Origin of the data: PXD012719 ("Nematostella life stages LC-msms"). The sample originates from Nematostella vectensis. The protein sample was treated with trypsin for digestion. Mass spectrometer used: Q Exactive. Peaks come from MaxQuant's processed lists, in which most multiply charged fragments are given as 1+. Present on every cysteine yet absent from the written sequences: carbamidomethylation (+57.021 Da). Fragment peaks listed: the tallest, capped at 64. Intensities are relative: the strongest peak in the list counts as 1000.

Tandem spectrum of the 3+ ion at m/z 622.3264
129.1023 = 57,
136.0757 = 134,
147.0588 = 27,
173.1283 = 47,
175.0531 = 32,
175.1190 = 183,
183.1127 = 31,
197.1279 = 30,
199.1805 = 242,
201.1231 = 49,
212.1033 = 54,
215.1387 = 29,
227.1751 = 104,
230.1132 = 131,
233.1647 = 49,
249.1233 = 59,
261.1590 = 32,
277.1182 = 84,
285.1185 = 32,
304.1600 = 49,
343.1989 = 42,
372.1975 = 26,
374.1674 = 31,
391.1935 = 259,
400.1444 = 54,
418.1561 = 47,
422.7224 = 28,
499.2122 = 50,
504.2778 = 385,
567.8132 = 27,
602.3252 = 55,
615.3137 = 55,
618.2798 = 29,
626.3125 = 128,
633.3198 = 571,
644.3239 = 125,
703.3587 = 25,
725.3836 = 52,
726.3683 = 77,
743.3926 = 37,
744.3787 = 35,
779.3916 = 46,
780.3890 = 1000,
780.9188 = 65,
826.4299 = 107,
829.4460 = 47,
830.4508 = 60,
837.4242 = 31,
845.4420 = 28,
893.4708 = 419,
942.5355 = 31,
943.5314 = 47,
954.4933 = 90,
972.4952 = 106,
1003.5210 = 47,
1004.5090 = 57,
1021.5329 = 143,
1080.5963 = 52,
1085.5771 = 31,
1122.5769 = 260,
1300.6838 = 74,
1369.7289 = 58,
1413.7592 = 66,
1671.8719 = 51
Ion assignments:
y6 780.39
y5 633.32
y7 893.47
y4 504.28
y9 1122.58
y3 391.19
a2 199.18
y1 175.12
y8 1021.53
int(TQ) 230.11
b6-18 626.31
b6 644.32
b8-18 826.43
b9 972.50
b2 227.18
b9-18 954.49
int(FE) 277.12
b7-17 726.37
int(FE-28) 249.12
y8-17 1004.51
y10-18^2+ 602.33
y5-18 615.31
int(TQ-18) 212.10
b7-18 725.38
y2 304.16
int(TV) 201.12
int(LF-28) 233.16
int(DSNT) 418.16
y8-18 1003.52
int(TV-28) 173.13
int(TQL) 343.20
b7 743.39
int(LF) 261.16
int(TV-18) 183.11
b10 1085.58
y3-17 374.17
Peptide matches:
* LLDSNTVTQLFELSER, probability 99%
PTMs: none | Calculated mass: 1863.9578 Da | Precursor mass error: -0.2 ppm | Share of listed intensity explained: 80% | From protein: Proteasome subunit alpha type (NEMVEDRAFT_v1g238636, A7RIX7) | Protein positions: 60-75 | Taxon: Nematostella vectensis | Neutral mass: 1863.957 Da | Residues whose order the peaks leave open: D3-T6